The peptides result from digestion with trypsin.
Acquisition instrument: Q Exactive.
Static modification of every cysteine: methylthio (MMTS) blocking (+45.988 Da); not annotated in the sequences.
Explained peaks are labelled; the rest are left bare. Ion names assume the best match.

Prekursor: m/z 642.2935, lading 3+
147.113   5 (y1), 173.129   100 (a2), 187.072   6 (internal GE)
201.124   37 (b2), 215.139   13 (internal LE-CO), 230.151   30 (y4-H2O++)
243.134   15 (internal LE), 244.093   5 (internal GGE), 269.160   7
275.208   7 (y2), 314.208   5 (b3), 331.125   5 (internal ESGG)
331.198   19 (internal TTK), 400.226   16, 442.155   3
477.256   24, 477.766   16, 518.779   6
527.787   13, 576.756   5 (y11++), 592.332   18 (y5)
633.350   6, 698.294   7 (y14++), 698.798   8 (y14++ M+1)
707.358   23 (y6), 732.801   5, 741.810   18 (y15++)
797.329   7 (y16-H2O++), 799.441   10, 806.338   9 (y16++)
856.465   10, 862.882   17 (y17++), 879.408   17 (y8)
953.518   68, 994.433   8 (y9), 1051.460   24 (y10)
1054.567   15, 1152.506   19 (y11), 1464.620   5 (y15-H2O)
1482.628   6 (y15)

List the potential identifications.
TVLESGGETGDGDN(+0.98)DTTKK
Posterior probability: 99%